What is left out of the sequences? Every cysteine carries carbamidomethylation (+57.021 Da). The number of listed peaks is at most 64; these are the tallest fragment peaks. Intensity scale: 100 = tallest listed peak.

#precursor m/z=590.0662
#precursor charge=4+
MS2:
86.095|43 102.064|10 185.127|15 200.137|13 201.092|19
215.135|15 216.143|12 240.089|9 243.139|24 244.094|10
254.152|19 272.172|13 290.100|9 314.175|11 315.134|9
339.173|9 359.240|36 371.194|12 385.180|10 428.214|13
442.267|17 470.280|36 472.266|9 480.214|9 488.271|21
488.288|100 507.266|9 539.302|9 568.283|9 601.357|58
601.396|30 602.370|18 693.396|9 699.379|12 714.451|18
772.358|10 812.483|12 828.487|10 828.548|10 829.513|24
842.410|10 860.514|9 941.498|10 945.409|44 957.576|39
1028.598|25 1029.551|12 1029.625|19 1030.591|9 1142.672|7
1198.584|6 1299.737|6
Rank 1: LEQVSSDEGIGTLAENLLEALR
Reliability: fairly confident
Modifications: none
Elemental formula: C100H169N27O38
Theoretical neutral mass: 2356.2122 Da
Precursor mass error: +10.0 ppm
Share of listed intensity explained: 48%
Backbone bonds with an ion: 9 of 21
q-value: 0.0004
Source protein: E3 ubiquitin-protein ligase UBR4 (UBR4, Q5T4S7)
Residues: 4751-4772
Peak annotations: y3 +ALR at 359.240; y4 +E at 488.288; y5 +L at 601.357; y6 +L at 714.451; y7 +N at 828.487; y12 at 1299.737; b2 +LE at 243.139; b3 +Q at 371.194; b9 at 945.409; y4-H2O at 470.280; a2 at 215.135; internal-LA at 185.127; internal-EN at 244.094; internal-SSD at 290.100; internal-LAEN at 428.214; imm. L/I at 86.095

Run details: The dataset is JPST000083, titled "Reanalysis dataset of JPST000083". The sample was sourced from Homo sapiens. Recorded for this sample: strain: 414C2 induced pluripotent stem cell line; material: cells. For digestion, trypsin was used. What were the spectra measured on? TripleTOF 5600.